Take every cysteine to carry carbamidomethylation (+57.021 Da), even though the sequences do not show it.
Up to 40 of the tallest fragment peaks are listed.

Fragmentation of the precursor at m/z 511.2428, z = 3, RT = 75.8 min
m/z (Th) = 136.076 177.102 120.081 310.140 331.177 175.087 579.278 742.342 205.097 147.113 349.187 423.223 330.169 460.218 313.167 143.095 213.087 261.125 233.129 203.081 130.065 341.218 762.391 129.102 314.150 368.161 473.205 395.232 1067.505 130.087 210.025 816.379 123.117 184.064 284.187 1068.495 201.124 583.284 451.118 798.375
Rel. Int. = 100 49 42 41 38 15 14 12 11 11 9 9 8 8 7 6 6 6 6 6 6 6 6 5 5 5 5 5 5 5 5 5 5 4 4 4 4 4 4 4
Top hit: GFYPPDIYTEW[Oxidation]K 90%
Modifications: oxidation on W11
Elemental formula: C75H98N14O21
Error: +2.3 ppm
Intensity explained: 78%
Cleavages seen: 7 of 11
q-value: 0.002
Order not shown by the fragments: G1-F2, P5-I7, T9-E10
Fragment ions:
mz,ion
136.076,imm(Y)
177.102,a2
120.081,imm(F)
310.140,int PPD
331.177,y2-H2O
579.278,y4
742.342,y5
205.097,b2
147.113,y1
349.187,y2
423.223,int PPDI
460.218,y3-H2O
213.087,int PD
261.125,int YP
233.129,int YP-CO
129.102,y1-H2O
368.161,b3
473.205,int YPPD
1067.505,y8
130.087,y1-NH3

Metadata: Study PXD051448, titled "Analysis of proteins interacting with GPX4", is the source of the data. The origin of the sample is Homo sapiens. Conditions of this sample: strain: HEK293T; material: cell lysate; genotype: empty vector; extract: anti-Flag immunoprecipitation. The enzyme used for digestion was trypsin. Fragment spectra were generated by HCD and measured on LTQ Orbitrap.